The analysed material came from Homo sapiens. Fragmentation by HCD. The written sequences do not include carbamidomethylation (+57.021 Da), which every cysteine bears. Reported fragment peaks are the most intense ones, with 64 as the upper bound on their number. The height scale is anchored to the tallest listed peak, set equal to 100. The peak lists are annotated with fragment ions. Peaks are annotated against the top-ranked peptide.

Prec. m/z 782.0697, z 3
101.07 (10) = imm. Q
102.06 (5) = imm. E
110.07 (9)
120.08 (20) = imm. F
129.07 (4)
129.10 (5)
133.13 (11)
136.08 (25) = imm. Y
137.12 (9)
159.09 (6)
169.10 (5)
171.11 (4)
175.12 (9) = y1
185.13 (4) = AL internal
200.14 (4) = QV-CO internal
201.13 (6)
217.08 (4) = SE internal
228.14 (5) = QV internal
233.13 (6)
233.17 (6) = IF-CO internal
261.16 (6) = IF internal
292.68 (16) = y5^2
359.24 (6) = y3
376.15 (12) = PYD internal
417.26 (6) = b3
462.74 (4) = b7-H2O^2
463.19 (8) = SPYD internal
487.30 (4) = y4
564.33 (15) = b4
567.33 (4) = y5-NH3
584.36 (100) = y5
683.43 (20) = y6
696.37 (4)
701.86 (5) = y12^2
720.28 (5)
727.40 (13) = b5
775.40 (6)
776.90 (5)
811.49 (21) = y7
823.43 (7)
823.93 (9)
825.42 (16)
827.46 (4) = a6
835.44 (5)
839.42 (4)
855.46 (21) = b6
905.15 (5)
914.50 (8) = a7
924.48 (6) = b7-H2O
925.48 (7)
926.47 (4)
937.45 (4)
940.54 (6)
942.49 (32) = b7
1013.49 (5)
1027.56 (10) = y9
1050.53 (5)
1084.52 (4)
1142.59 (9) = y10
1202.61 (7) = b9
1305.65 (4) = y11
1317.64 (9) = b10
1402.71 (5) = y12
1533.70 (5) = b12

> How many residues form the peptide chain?
Its length is 19 residues.

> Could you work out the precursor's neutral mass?
Applying (m/z − 1.00728) × 3 yields 2343.187 Da.

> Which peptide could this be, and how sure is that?
RIFFYQSPYDSEQVPQALR (prob. 99%)